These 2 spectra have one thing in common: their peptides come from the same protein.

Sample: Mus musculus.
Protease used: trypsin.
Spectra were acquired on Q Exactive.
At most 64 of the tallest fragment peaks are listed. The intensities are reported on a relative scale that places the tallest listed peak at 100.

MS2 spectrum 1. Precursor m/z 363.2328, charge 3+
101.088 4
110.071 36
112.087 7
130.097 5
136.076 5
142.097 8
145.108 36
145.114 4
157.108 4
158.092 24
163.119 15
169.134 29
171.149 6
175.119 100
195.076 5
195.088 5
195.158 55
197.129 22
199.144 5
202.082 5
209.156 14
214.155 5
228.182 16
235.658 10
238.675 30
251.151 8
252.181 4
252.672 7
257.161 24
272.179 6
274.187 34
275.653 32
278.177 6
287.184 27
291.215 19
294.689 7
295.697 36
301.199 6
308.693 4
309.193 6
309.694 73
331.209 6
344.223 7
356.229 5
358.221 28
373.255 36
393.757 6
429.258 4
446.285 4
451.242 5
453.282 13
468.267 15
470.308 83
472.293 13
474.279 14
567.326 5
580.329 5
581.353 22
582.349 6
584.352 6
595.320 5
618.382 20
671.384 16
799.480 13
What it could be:
1) [+144.1021]-K[+144.1021]SNPVVR (0.99)
Peak labels: 175.119 (y1); 274.187 (y2); 373.255 (y3); 470.308 (y4); 235.658 (y4(2+)); 584.352 (y5); 671.384 (y6); 209.156 (b1(2+)); 252.672 (b2(2+)); 618.382 (b3); 309.694 (b3(2+)); 358.221 (b4(2+)); 157.108 (y1-H2O); 158.092 (y1-NH3); 257.161 (y2-NH3); 356.229 (y3-NH3); 453.282 (y4-NH3); 567.326 (y5-NH3); 169.134 (PV-CO internal); 171.149 (VV-CO internal); 197.129 (PV internal); 199.144 (VV internal); 202.082 (SN internal); 112.087 (Imm-R-NH3); 145.108 (whole tag)

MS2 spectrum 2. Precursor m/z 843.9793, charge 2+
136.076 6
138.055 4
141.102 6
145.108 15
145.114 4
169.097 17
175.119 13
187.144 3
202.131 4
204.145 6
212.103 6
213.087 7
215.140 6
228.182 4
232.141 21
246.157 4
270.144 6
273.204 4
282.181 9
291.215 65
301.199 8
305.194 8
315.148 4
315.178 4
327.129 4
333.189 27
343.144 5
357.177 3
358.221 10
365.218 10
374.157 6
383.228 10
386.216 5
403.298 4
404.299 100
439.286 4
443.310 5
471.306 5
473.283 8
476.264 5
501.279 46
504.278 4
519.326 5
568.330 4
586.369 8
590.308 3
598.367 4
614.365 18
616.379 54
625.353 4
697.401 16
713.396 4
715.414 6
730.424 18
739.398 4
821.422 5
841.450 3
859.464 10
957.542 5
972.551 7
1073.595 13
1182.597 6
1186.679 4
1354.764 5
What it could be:
1) [+144.1021]-STPAITLENPDIK[+144.1021] (0.99)
Peak labels: 291.215 (y1); 404.299 (y2); 519.326 (y3); 616.379 (y4); 730.424 (y5); 859.464 (y6); 972.551 (y7); 1073.595 (y8); 1186.679 (y9); 1354.764 (y11); 232.141 (b1); 333.189 (b2); 501.279 (b4); 614.365 (b5); 715.414 (b6); 957.542 (b8); 273.204 (y1-H2O); 598.367 (y4-H2O); 713.396 (y5-NH3); 841.450 (y6-H2O); 315.178 (b2-H2O); 697.401 (b6-H2O); 204.145 (a1); 305.194 (a2); 473.283 (a4); 586.369 (a5); 141.102 (PA-CO internal); 169.097 (PA internal); 187.144 (IT-CO internal); 212.103 (NP internal); 213.087 (PD internal); 215.140 (IT internal); 270.144 (TPA internal); 282.181 (PAI internal); 327.129 (NPD internal); 357.177 (LEN internal); 383.228 (TPAI internal); 625.353 (PAITLE internal); 145.108 (whole tag)

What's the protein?
NADH-cytochrome b5 reductase 3 (Cyb5r3, Q9DCN2).

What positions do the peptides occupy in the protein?
STPAITLENPDIK (30-42), KSNPVVR (164-170).

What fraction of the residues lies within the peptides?
Coverage: 20 of 301 residues, 7%.